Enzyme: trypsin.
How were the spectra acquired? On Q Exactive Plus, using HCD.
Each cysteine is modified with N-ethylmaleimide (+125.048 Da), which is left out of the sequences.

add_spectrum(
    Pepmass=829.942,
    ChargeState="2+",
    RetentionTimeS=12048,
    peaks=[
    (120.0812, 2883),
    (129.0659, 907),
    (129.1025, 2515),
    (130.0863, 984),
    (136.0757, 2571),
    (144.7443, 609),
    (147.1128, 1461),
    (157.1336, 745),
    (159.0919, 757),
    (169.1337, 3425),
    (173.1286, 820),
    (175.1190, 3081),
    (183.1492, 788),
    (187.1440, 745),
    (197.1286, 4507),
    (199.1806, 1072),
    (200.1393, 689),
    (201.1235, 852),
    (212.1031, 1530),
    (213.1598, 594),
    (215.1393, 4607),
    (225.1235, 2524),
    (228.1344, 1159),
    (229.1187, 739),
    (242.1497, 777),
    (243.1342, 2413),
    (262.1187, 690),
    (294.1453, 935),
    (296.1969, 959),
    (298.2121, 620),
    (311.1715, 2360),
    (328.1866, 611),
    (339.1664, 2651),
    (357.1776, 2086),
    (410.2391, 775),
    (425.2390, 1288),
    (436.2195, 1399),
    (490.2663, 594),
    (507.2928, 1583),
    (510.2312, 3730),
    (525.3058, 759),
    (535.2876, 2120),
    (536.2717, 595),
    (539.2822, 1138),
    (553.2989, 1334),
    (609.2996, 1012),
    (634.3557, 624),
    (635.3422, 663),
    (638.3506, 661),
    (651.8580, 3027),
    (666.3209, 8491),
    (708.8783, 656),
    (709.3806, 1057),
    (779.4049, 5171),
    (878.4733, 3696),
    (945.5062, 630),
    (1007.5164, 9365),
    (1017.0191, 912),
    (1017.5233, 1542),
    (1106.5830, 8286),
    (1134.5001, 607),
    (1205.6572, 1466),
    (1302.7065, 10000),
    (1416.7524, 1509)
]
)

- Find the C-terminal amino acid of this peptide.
  It is arginine (R).

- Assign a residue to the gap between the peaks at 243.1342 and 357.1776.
  The two peaks differ by 114.0434; this matches asparagine (N), residue mass 114.0429.

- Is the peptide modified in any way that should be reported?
  Yes. The peptide carries the following: deamidation on Q7.

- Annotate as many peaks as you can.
  1302.7065 is y12, 1007.5164 is y9, 666.3209 is y6, 1106.5830 is y10, 779.4049 is y7, 215.1393 is a2, 197.1286 is PV internal, 510.2312 is y4, 878.4733 is y8, 169.1337 is PV-CO internal, 175.1190 is y1, 651.8580 is y12^2+, 339.1664 is b3-H2O, 136.0757 is imm Y, 225.1235 is b2-H2O, 243.1342 is b2, 311.1715 is NPV internal, 535.2876 is b5-H2O, 357.1776 is b3, 212.1031 is NP internal, 1416.7524 is y13, 1205.6572 is y11, 436.2195 is b4-H2O, 553.2989 is b5, 425.2390 is PVVQ[+0.9840] internal, 228.1344 is IN internal, 709.3806 is y13^2+ 13C, 609.2996 is y5, 296.1969 is PVV internal, 201.1235 is VQ[+0.9840]-CO internal, 410.2391 is NPVV internal, 525.3058 is a5, 229.1187 is VQ[+0.9840] internal, 200.1393 is IN-CO internal, 635.3422 is b6-NH3, 708.8783 is y13^2+, 634.3557 is b6-H2O, 328.1866 is VVQ[+0.9840] internal, 536.2717 is b5-NH3, 213.1598 is VL internal

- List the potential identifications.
  EINPVVQ[+0.9840]VLGVGYDR
Assignment confidence: secure

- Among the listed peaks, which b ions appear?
  b2, b3 and b5.

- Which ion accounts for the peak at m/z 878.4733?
  What appears at m/z 878.4733 is y8, namely the last 8 residues (VLGVGYDR), charge 1+.

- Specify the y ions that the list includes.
  y1, y4, y5, y6, y7, y8, y9, y10, y11, y12 and y13.